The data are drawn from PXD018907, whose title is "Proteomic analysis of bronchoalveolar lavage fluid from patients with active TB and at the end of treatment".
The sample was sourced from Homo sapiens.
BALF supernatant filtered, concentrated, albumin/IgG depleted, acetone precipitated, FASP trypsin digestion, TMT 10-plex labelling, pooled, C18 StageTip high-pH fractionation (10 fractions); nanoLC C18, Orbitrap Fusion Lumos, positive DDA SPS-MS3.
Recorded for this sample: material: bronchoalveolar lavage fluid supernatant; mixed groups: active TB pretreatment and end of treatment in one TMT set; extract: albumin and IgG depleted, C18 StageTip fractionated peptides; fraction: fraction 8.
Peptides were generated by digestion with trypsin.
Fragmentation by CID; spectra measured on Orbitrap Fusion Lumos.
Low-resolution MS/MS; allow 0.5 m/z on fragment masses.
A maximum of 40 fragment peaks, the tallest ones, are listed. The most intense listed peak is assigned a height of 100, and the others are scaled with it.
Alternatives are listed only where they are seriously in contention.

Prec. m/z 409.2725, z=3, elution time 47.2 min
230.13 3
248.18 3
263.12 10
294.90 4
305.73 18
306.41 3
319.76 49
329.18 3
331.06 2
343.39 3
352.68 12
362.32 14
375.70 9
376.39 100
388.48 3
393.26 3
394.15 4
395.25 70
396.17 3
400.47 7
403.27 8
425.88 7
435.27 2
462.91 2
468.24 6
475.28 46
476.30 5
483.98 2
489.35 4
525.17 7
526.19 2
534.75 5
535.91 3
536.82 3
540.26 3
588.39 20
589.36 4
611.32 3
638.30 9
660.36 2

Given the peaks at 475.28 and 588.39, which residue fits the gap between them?
Observed 113.11, residue mass 113.08, matched to leucine or isoleucine (L/I).

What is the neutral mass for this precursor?
Neutral mass = 3 × (m/z − 1.00728) = 1224.796 Da.

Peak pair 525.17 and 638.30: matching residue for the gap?
The two peaks differ by 113.13; this matches leucine or isoleucine (L/I), residue mass 113.08.

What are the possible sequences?
[TMT6plex]-THGLLVK[TMT6plex] (firm)

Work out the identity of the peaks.
263.12: b(3)++
319.76: b(4)++
376.39: b(5)++
468.24: b(2)
475.28: y(2)
476.30: y(2) 13C
525.17: b(3)
526.19: b(3) 13C
588.39: y(3)
589.36: y(3) 13C
638.30: b(4)

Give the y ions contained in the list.
y2 and y3.

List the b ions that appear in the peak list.
b2, b3, b4 and b5.

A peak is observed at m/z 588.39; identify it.
Assignment for m/z 588.39: y(3), i.e. the last 3 residues (LVK), charge 1+.